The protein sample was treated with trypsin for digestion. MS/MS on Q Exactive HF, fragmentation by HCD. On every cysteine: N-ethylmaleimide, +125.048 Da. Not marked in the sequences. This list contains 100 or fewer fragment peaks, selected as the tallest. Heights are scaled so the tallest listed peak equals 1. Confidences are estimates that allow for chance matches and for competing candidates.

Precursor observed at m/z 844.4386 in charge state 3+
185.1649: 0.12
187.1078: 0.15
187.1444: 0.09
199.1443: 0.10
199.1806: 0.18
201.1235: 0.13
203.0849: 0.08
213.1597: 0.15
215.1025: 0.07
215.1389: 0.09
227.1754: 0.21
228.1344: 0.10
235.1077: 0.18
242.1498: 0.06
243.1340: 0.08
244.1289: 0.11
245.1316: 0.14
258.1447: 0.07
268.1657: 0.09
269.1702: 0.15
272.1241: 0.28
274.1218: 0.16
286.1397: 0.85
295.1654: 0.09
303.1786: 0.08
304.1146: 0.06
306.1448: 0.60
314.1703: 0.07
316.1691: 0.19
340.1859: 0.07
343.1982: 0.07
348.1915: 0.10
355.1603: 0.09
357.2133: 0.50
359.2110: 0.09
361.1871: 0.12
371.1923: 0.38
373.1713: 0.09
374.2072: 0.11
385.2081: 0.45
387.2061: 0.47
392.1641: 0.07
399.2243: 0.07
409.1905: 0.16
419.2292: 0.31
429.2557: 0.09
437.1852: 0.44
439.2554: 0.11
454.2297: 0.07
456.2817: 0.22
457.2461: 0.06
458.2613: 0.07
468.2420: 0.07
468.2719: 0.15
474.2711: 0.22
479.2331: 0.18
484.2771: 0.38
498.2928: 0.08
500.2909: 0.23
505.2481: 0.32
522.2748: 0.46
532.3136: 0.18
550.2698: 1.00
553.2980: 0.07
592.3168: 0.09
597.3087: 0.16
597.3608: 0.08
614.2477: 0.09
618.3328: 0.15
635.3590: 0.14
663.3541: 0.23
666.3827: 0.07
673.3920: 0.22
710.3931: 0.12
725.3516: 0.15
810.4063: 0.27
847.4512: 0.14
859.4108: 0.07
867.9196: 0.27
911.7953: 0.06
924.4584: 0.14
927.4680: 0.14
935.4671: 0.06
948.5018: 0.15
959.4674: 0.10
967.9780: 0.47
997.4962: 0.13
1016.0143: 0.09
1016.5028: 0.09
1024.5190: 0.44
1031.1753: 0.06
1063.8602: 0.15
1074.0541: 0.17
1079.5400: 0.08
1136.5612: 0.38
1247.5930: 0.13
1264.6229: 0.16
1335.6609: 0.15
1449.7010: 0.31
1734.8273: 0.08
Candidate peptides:
  IGDVVLSIDGINAQGMTHLEAQNK(+8) - 0.99
Modifications: a heavy SILAC label on K24 | Error: -0.0 ppm | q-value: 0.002 | Observed mass: 2530.294 Da
Assigned peaks: 269.1702 is y2 | 597.3087 is y5 | 710.3931 is y6 | 847.4512 is y7 | 948.5018 is y8 | 1079.5400 is y9 | 1136.5612 is y10 | 1264.6229 is y11 | 1335.6609 is y12 | 1449.7010 is y13 | 725.3516 is y13(2+) | 810.4063 is y15(2+) | 1734.8273 is y16 | 867.9196 is y16(2+) | 924.4584 is y17(2+) | 967.9780 is y18(2+) | 1024.5190 is y19(2+) | 1074.0541 is y20(2+) | 286.1397 is b3 | 385.2081 is b4 | 484.2771 is b5 | 597.3608 is b6 | 1247.5930 is y11-17 | 859.4108 is y16-17(2+) | 959.4674 is y18-17(2+) | 1016.0143 is y19-17(2+) | 666.3827 is b7-18 | 258.1447 is a3 | 357.2133 is a4 | 456.2817 is a5 | 272.1241 is internal GDV | 314.1703 is internal DVV | 371.1923 is internal GDVV | 373.1713 is internal SIDG | 399.2243 is internal IDGI